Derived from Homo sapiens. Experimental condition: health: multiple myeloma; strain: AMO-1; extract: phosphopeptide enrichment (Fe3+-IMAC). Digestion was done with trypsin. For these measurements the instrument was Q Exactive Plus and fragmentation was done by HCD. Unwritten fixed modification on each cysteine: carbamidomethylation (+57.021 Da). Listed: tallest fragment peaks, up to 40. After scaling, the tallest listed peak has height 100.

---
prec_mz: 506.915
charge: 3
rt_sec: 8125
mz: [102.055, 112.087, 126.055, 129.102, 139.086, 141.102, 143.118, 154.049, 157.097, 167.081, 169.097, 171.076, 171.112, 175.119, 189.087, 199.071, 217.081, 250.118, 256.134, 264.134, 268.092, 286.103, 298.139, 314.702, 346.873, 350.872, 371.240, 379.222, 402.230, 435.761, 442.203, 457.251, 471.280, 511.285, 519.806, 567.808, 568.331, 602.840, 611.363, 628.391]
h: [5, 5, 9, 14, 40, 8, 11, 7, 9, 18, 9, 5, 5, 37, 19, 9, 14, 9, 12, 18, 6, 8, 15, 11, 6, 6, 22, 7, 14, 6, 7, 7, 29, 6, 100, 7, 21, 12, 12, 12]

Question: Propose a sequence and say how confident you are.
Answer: SES[Phospho]PPAELPSLRR
Reliability: 99%

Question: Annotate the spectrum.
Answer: 519.81 y9^2, 175.12 y1, 471.28 y8^2, 371.24 y6^2, 568.33 y10^2, 189.09 a2, 298.14 PAE internal, 217.08 b2, 628.39 y5, 602.84 y11-H3PO4^2, 611.36 y5-NH3, 314.70 y5^2, 199.07 b2-H2O, 169.10 PA internal, 141.10 PA-CO internal, 286.10 b3-H3PO4, 379.22 y10^3, 435.76 y7^2, 112.09 imm. R-NH3, 102.06 imm. E